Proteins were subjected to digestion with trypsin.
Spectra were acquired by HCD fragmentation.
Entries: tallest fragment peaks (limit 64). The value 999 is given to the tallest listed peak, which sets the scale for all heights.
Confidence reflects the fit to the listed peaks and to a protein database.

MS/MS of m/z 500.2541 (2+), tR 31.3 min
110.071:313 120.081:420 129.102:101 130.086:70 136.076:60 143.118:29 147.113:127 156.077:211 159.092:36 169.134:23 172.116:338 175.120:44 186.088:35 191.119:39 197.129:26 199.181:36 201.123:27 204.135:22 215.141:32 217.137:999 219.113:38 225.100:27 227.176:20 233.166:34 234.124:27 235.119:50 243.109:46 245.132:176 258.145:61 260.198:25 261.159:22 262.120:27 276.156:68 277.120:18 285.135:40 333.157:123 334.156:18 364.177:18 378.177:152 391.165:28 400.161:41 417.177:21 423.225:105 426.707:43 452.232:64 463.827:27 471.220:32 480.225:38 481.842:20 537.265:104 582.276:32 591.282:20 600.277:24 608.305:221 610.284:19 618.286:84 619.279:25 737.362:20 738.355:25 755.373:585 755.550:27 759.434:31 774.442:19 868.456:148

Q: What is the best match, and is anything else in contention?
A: MLFANFEK - 99%

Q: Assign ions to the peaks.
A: 120.081 [immonium F], 129.102 [y1-H2O], 130.086 [y1-NH3], 147.113 [y1], 186.088 [AN internal], 191.119 [FA-CO internal], 217.137 [a2], 219.113 [FA internal], 233.166 [LF-CO internal], 234.124 [NF-CO internal], 245.132 [b2], 258.145 [y2-H2O], 261.159 [LF internal], 262.120 [NF internal], 276.156 [y2], 277.120 [FE internal], 333.157 [FAN internal], 423.225 [y3], 480.225 [FANF internal], 537.265 [y4], 591.282 [y5-NH3], 608.305 [y5], 737.362 [y6-H2O], 755.373 [y6], 868.456 [y7]